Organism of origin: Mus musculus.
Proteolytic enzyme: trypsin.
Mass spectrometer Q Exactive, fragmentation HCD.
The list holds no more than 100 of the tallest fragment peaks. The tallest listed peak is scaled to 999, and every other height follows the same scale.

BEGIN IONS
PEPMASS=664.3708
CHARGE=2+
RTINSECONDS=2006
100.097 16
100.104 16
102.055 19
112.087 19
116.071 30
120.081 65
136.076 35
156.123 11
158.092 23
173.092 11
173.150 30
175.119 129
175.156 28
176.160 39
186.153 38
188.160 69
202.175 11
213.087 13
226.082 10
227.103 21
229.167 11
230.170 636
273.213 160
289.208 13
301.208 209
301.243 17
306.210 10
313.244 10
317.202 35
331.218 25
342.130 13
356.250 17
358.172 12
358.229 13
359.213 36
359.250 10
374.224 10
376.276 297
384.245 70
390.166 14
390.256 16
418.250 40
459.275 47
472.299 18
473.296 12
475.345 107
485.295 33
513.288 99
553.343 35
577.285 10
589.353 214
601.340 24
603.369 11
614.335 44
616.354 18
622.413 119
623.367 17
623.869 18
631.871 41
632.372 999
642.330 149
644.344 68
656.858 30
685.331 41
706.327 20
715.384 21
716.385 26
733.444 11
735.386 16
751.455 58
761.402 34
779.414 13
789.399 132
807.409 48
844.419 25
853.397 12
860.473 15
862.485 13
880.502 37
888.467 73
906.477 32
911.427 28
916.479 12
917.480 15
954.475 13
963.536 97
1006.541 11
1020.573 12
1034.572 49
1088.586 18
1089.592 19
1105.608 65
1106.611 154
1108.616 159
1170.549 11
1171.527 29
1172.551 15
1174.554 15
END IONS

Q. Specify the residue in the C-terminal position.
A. Lysine, written K.

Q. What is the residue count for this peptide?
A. Residues: 7.

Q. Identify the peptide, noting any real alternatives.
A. (tmt)-AM(ox)EEFVK(tmt) (99%)

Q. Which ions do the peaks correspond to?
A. 632.372 p-64^2 | 230.170 whole tag | 376.276 y1 | 301.208 b1 | 273.213 a1 | 642.330 b4-64 | 789.399 b5-64 | 622.413 y3 | 475.345 y2 | 513.288 b3-64 | 963.536 y6-64 | 888.467 b6-64 | 384.245 b2-64 | 120.081 imm. F | 751.455 y4 | 880.502 y5 | 706.327 b4 | 102.055 imm. E | 862.485 y5-18 | 853.397 b5 | 733.444 y4-18 | 359.250 y1-17 | 577.285 b3